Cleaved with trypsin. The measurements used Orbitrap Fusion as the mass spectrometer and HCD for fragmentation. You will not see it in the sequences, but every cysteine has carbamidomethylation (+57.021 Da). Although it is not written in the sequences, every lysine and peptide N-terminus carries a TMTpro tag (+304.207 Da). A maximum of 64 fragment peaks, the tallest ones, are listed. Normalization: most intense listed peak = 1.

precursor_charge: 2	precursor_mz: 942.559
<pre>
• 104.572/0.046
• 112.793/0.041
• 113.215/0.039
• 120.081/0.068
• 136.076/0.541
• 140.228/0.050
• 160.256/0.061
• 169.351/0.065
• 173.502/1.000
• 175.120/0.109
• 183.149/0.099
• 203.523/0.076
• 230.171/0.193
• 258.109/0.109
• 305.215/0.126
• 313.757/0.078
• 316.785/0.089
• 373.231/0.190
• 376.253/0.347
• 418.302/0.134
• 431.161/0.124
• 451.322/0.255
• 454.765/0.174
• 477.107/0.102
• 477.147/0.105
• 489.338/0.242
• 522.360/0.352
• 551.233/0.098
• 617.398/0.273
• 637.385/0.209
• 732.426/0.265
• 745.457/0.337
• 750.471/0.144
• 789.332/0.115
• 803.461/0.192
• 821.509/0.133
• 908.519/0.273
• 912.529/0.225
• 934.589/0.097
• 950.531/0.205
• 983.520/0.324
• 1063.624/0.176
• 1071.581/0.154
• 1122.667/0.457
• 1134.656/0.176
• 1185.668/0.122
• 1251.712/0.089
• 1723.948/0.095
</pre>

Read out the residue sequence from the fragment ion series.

The precursor at m/z 942.559 with charge 2+ has a neutral mass of 1883.103 Da.

y-ion series, C-terminus onward, starting at 19.018 (water plus a proton):
y1 451.322: +432.304 = K(+304.21)
y2 522.360: +71.038 = A
y3 637.385: +115.025 = D
y4 750.471: +113.086 = L/I
y5 821.509: +71.038 = A
y6 934.589: +113.080 = L/I
Step from the last y ion to MH+: 949.52 = a gap that this step does not resolve

The b series goes from the N-terminus, and its starting value is a proton (1.007):
b1 376.253: +375.246 = A with the terminal +304.21
b2 489.338: +113.085 = L/I
b3 617.398: +128.060 = Q
b4 732.426: +115.028 = D
b5 803.461: +71.035 = A
b6 950.531: +147.070 = F
b7 1063.624: +113.093 = L/I
b8 1134.656: +71.032 = A

Matched peptide: ALQDAFLAIDAK. Calculated mass: 1883.101 Da. The masses do not tell L from I, so that choice is not read from the ladders.

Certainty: 99%
Fragment ions:
  522.360 y2
  376.253 b1
  617.398 b3
  732.426 b4
  451.322 y1
  489.338 b2
  637.385 y3
  950.531 b6
  803.461 b5
  1063.624 b7
  1134.656 b8
  750.471 y4
  821.509 y5
  305.215 cleaved tag
  934.589 y6
  120.081 immonium F
Probably co-isolated: LAQQYYLVYQEPIPTAQLVQR (3+), giving y1 175.120, b4 745.457, b5 908.519, y8 912.529, b6 1071.581, y10 1122.667, y11 1251.712